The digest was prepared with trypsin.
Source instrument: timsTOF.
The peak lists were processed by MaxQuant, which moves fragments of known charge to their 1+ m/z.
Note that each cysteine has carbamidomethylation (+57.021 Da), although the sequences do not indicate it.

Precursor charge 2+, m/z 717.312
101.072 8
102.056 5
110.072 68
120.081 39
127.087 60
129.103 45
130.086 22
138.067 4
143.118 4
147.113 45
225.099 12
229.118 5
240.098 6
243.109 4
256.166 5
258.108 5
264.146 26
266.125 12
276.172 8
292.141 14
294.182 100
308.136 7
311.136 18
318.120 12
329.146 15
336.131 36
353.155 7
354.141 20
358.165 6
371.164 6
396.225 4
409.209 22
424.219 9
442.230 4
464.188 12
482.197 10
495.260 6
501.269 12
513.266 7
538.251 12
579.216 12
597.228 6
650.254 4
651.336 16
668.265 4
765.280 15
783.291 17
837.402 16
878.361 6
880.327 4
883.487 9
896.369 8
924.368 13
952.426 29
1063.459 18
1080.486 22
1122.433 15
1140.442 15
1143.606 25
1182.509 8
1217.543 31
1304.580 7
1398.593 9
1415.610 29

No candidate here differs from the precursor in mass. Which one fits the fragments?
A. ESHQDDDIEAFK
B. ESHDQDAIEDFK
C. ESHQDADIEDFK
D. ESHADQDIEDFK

Which one? C, ESHQDADIEDFK.

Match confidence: 99%
Peak identities: [(294.18, "y2"), (110.07, "imm(H)"), (129.10, "y1-H2O"), (147.11, "y1"), (120.08, "imm(F)"), (336.13, "b3-H2O"), (1217.54, "y10"), (952.43, "y8"), (130.09, "y1-NH3"), (409.21, "y3"), (1080.49, "y9"), (354.14, "b3"), (1063.46, "y9-NH3"), (783.29, "b7"), (837.40, "y7"), (651.34, "y5"), (1122.43, "b10-H2O"), (765.28, "b7-H2O"), (1140.44, "b10"), (266.13, "HQ internal"), (579.22, "b5-H2O"), (225.10, "SH internal"), (464.19, "b4-H2O"), (538.25, "y4"), (482.20, "b4"), (101.07, "imm(Q)"), (896.37, "b8"), (276.17, "y2-H2O"), (1304.58, "y11"), (353.16, "SHQ internal"), (597.23, "b5"), (878.36, "b8-H2O"), (102.06, "a1"), (229.12, "DI internal"), (668.27, "b6"), (650.25, "b6-H2O")]